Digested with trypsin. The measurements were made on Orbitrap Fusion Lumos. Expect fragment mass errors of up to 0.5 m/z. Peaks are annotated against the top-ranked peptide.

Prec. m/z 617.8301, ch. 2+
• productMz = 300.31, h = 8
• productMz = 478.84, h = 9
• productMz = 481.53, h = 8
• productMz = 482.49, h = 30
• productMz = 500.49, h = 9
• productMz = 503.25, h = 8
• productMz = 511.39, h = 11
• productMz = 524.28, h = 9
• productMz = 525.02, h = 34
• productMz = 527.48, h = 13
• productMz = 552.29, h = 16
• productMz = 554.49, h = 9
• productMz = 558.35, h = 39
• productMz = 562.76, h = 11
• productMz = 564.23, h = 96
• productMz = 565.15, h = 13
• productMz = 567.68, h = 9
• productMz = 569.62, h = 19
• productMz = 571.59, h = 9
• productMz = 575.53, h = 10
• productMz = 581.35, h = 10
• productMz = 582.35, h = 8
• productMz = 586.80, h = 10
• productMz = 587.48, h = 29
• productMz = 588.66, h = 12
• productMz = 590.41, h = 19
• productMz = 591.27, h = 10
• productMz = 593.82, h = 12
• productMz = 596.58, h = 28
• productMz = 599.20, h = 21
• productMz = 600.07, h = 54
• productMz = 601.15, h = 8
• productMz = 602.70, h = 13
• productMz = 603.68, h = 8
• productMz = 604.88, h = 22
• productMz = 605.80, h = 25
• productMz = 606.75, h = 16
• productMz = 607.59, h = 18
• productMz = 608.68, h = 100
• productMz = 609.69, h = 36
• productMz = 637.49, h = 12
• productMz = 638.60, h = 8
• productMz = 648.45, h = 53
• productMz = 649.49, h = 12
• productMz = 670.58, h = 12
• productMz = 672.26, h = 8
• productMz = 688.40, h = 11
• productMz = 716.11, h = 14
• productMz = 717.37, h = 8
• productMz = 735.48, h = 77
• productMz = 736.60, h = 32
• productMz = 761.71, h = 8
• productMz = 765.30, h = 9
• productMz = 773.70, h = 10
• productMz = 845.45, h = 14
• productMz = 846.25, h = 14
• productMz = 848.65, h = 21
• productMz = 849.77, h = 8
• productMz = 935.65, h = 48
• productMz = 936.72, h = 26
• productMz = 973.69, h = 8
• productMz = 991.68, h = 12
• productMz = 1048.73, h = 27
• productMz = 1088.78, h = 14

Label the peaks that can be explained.
608.68 [p-18^2], 735.48 [y7], 648.45 [y6], 935.65 [y9], 525.02 [y10^2], 736.60 [y7 13C], 482.49 [b5-18], 587.48 [b6], 1048.73 [y10], 936.72 [y9 13C], 848.65 [y8], 1088.78 [b11], 588.66 [b6 13C], 649.49 [y6 13C], 773.70 [b8], 500.49 [b5], 300.31 [b3], 849.77 [y8 13C], 717.37 [y7-18]

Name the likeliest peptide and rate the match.
SVISISGEVDTK (0.99)

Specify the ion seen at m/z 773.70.
m/z 773.70 is labelled b8, which refers to the first 8 residues (SVISISGE), charge 1+.

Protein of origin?
Uncharacterized protein (SELMODRAFT_271012, D8RPV4), residues 251 to 262.